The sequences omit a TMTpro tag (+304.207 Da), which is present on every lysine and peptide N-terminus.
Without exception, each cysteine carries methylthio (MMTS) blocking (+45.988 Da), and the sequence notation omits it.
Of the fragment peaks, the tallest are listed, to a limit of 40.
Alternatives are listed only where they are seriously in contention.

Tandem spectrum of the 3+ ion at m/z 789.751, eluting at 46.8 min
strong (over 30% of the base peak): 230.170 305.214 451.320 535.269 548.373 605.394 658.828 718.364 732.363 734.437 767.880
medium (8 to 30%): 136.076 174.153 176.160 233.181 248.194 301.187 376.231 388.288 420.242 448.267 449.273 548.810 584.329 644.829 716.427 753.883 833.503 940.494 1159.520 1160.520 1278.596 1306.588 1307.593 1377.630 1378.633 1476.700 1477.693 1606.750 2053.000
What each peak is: cleaved tag (305.21), b1+ (420.24), y1+ (451.32), b2+ (535.27), y2+ (548.37), b4++ (548.81), b5++ (584.33), y3+ (605.39), b6++ (658.83), y4-H2O+ (716.43), b7++ (732.36), y4+ (734.44), b8++ (767.88), y5+ (833.50)
Potential peptides: {"DDKEACFAVEGPK": "99%"}
PTMs: only the fixed ones
Share of listed intensity explained: 56%
Protein match: Albumin (ALB, P02769)
Residues: 585-597
Precursor neutral mass: 2366.231 Da
Order taken from the database: K3-E4

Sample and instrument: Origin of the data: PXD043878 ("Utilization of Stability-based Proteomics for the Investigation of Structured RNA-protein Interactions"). The sample was prepared from Homo sapiens. The sample: strain: LNCaP; material: nuclear lysate. The protease here was trypsin. Instrument = Orbitrap Exploris 480; fragmentation = HCD.